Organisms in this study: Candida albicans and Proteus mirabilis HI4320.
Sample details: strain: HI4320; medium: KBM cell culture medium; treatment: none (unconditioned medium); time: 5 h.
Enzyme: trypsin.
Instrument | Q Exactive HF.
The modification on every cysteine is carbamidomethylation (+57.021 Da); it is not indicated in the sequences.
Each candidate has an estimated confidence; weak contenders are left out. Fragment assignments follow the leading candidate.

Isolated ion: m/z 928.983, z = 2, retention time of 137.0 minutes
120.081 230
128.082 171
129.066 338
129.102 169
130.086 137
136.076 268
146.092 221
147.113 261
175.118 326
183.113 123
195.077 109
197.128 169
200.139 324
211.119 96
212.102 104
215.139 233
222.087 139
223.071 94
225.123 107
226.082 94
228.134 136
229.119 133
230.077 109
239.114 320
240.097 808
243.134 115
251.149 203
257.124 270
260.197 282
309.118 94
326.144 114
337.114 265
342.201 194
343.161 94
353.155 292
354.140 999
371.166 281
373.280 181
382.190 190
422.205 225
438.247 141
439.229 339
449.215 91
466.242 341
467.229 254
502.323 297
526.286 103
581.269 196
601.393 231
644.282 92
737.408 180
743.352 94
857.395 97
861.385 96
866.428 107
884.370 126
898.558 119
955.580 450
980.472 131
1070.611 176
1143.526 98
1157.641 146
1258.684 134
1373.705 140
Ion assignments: 147.113 [y(1) +K], 260.197 [y(2) +I], 373.280 [y(3) +L], 502.323 [y(4) +E], 601.393 [y(5) +V], 898.558 [y(8) +PSL], 955.580 [y(9) +G], 1070.611 [y(10) +N[Deamidated]], 1157.641 [y(11) +S], 1258.684 [y(12) +T], 1373.705 [y(13) +D], 257.124 [b(2) +QQ], 371.166 [b(3) +N], 129.102 [y(1)-H2O], 130.086 [y(1)-NH3], 239.114 [b(2)-H2O], 240.097 [b(2)-NH3], 353.155 [b(3)-H2O], 354.140 [b(3)-NH3], 466.242 [b(4)-H2O], 467.229 [b(4)-NH3], 581.269 [b(5)-H2O], 884.370 [b(8)-H2O], 200.139 [int(NI-CO)], 215.139 [int(EL-CO)], 225.123 [int(EL-H2O)], 228.134 [int(NI)], 229.119 [int(ID)], 243.134 [int(EL)], 342.201 [int(LVE)], 343.161 [int(NID)], 526.286 [int(PSLVE)]
Possible identities:
1) QQNIDTSN[Deamidated]GPSLVELIK: 99%
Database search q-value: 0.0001 | Organism: Proteus mirabilis | Observed mass: 1855.951 Da | Stretches of unproven order: P10-L12